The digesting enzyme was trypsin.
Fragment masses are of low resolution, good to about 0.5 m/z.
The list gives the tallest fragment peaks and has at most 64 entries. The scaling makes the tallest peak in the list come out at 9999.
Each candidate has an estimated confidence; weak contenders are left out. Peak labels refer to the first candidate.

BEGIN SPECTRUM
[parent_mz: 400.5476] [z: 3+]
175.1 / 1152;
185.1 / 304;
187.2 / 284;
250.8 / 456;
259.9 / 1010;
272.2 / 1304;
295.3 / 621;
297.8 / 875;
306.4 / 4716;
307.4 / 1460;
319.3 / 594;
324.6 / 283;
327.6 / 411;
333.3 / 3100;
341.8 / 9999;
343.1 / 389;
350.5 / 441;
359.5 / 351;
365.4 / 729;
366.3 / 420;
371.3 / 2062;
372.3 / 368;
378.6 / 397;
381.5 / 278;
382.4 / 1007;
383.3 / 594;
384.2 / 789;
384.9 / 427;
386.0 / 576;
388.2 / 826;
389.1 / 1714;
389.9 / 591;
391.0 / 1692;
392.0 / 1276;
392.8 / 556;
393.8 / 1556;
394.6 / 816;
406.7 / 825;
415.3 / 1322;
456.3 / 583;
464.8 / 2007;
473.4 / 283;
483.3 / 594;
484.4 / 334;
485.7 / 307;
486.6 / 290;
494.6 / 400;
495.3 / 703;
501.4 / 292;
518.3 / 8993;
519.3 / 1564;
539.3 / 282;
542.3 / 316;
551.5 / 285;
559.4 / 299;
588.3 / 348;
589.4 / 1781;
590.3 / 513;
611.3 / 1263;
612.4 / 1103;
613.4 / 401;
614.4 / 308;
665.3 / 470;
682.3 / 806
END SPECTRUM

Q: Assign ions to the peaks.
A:
ion	m/z
y1	175.1
y4^2+	259.9
y2	272.2
y5^2+	295.3
b5^2+	306.4
b6^2+	341.8
y3	371.3
y3 13C	372.3
prec-H2O^3+	394.6
b7^2+	415.3
y8^2+ or b8^2+	464.8
b4	483.3
y4	518.3
y4 13C	519.3
y5	589.4
y5 13C	590.3
b5	611.3
b6	682.3

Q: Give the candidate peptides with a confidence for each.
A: RDPNQAFVPR
Reliability: 99%